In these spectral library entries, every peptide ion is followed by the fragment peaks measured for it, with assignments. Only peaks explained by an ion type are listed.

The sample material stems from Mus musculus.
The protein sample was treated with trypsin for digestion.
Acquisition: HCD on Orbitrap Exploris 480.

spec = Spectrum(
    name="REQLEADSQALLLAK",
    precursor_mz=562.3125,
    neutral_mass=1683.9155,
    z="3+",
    peakList=[
    (331.23, 31, "y3"),
    (414.21, 39, "b3"),
    (444.32, 33, "y4"),
    (527.30, 43, "b4"),
    (557.40, 44, "y5"),
    (564.76, 26, "b10++"),
    (628.44, 43, "y6"),
    (656.34, 100, "b5"),
    (727.37, 40, "b6"),
    (842.41, 53, "b7")
]
)
Estimated probability: 99%

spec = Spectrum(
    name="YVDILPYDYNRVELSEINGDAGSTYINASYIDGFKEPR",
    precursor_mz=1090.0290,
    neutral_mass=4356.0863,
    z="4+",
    peakList=[
    (328.19, 9, "int VDI"),
    (342.20, 15, "int DIL"),
    (376.15, 6, "int PYD"),
    (378.17, 100, "b3"),
    (401.21, 9, "y3"),
    (441.27, 5, "int VDIL"),
    (463.25, 35, "a4"),
    (491.25, 52, "b4"),
    (529.31, 5, "y4"),
    (576.34, 13, "a5"),
    (604.33, 14, "b5"),
    (698.84, 7, "y12++"),
    (733.40, 37, "y6"),
    (755.38, 7, "y13++"),
    (836.92, 7, "y14++"),
    (848.42, 21, "y7"),
    (959.47, 10, "y17++"),
    (961.51, 18, "y8"),
    (994.99, 14, "y18++"),
    (1072.51, 4, "y29+++"),
    (1081.02, 13, "y20++"),
    (1124.57, 17, "y9"),
    (1138.04, 7, "y21++"),
    (1194.57, 7, "y22++"),
    (1211.61, 30, "y10"),
    (1220.60, 4, "b21++"),
    (1251.93, 18, "y33+++"),
    (1252.26, 62, "y33+++ 13C"),
    (1282.64, 17, "y11"),
    (1289.62, 6, "y34+++"),
    (1378.67, 4, "y12-H2O"),
    (1379.66, 6, "y12-NH3"),
    (1396.69, 44, "y12"),
    (1509.77, 22, "y13"),
    (1672.83, 12, "y14"),
    (1773.86, 6, "y15"),
    (1917.93, 6, "y17")
]
)
Estimated probability: 99%